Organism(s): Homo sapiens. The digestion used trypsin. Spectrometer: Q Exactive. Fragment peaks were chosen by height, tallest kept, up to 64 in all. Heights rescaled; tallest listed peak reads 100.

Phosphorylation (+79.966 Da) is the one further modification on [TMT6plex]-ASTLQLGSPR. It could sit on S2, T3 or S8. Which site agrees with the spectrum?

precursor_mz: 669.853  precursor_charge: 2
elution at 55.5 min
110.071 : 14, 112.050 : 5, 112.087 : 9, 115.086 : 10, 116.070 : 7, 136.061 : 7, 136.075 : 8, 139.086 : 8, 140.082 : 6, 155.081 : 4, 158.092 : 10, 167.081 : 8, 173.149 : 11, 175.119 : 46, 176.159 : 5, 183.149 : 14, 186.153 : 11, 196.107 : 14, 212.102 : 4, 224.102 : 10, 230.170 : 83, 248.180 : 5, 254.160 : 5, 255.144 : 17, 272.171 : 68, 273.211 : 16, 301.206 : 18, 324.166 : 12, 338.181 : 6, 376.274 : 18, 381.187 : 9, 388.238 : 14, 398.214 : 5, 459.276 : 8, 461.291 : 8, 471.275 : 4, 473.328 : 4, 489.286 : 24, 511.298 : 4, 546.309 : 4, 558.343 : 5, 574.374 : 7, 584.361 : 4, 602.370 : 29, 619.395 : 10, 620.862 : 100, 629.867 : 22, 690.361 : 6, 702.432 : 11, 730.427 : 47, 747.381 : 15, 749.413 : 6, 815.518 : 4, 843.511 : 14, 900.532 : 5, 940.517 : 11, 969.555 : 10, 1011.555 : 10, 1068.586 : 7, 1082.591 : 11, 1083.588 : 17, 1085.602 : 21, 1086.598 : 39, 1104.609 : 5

Putting the modification on S8 matches b3 at 489.286, b4 at 602.370 and b5 at 730.427; putting it on T3 does not. b3 at 489.286, b4 at 602.370 and b5 at 730.427: consistent with S8, not with S2. S8 bears the modification, and the peptide is [TMT6plex]-ASTLQLGS[Phospho]PR.

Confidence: 0.99
Assigned peaks: 112.087 = R-NH3 immonium | 158.092 = y1-NH3 | 175.119 = y1 | 230.170 = intact tag | 254.160 = y2-H2O | 255.144 = y2-NH3 | 272.171 = y2 | 273.211 = a1 | 301.206 = b1 | 388.238 = b2 | 398.214 = y4-H3PO4 | 461.291 = a3 | 471.275 = b3-H2O | 489.286 = b3 | 511.298 = y5-H3PO4 | 574.374 = a4 | 584.361 = b4-H2O | 602.370 = b4 | 620.862 = parent-H3PO4 2+ | 702.432 = a5 | 730.427 = b5 | 815.518 = a6 | 843.511 = b6 | 900.532 = b7 | 940.517 = y9-H3PO4 | 969.555 = b8-H3PO4